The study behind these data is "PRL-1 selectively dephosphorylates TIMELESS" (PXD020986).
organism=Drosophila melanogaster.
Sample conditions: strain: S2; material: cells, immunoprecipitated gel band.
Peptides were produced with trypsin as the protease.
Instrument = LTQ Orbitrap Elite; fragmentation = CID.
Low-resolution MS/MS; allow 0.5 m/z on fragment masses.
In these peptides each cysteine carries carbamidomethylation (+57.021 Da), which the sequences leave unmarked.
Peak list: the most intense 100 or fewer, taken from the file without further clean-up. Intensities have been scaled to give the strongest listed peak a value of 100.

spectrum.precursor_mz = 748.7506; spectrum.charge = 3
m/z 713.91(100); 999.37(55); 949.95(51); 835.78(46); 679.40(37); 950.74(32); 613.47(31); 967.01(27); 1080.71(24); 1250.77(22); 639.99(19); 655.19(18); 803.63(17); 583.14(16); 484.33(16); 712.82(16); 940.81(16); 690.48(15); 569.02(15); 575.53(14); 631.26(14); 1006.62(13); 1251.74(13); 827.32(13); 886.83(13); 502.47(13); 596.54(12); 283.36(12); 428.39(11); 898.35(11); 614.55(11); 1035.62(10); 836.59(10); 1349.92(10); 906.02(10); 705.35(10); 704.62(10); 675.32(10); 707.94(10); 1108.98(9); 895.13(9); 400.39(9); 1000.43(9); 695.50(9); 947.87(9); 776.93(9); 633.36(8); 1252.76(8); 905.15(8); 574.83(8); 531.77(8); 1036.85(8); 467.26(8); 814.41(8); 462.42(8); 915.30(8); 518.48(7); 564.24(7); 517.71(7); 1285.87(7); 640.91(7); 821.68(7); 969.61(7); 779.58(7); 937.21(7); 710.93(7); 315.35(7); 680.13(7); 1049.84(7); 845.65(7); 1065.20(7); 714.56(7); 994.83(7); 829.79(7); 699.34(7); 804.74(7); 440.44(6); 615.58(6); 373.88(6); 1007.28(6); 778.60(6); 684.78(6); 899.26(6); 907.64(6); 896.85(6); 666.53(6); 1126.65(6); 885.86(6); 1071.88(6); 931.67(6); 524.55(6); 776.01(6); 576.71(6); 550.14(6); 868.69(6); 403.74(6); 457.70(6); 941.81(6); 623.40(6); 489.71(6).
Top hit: RGTIGKPGQVGINYLDLDLSK (confident, 99%)
Theoretical neutral mass: 2243.2274 Da; Error: +1.2 ppm; Intensity explained: 31%; Cleavages seen: 13 of 20
Assignments:
462.42	y4
575.53	y5
690.48	y6
803.63	y7
1080.71	y9
1250.77	y11
1349.92	y12
315.35	b3
428.39	b4
613.47	b6
994.83	b10
583.14	b12²⁺
639.99	b13²⁺
835.78	b16²⁺
949.95	b18²⁺
1049.84	b20²⁺
596.54	b6-NH3
940.81	b18-H2O²⁺
400.39	a4
576.71	y5+i
614.55	b6+i
804.74	y7+i
1251.74	y11+i